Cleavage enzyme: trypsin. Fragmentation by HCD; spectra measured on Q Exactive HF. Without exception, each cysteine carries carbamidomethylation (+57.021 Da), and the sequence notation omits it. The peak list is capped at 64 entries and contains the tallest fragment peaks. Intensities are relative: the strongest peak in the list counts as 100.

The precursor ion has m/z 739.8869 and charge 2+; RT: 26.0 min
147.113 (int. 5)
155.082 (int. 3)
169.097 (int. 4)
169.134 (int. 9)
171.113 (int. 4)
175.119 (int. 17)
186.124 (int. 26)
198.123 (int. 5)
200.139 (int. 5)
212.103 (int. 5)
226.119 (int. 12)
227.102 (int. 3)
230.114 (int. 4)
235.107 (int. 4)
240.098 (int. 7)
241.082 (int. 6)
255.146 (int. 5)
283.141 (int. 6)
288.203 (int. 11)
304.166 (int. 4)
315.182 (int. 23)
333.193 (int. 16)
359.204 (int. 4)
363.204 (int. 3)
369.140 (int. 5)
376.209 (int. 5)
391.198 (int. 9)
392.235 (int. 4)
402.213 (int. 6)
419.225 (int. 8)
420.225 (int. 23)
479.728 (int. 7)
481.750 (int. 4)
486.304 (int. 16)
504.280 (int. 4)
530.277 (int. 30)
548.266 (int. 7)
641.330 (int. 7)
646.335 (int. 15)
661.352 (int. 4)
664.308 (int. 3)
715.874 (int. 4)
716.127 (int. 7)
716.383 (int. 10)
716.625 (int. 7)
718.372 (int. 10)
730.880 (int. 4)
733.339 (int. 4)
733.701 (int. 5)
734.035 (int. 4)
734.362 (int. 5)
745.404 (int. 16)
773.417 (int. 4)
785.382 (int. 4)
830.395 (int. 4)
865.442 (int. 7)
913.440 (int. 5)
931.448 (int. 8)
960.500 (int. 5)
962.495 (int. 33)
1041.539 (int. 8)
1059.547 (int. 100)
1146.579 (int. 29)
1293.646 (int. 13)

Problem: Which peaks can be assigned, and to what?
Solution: y1 +K (147.113), y4 +GSQ (419.225), y5 +E (548.266), y6 +L (661.352), y7 +G (718.372), y8 +F (865.442), y9 +P (962.495), y9(2+) (481.750), y10 +P (1059.547), y10(2+) (530.277), y11 +S (1146.579), y12 +F (1293.646), b2 +GK (186.124), b3 +F (333.193), b4 +S (420.225), y10-H2O (1041.539), b2-NH3 (169.097), b3-H2O (315.182), b4-H2O (402.213), parent-H2O(2+) (730.880), internal GL (171.113), internal FS (235.107), internal KFS (363.204), internal PPFGLE (641.330)

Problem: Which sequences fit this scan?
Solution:
1) GKFSPPFGLEGSQK (prob. 99%)

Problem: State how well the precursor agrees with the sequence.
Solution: Using the theoretical m/z of 739.8855, one obtains an error of +1.8 ppm.

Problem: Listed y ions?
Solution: y1, y4, y5, y6, y7, y8, y9, y10, y11 and y12.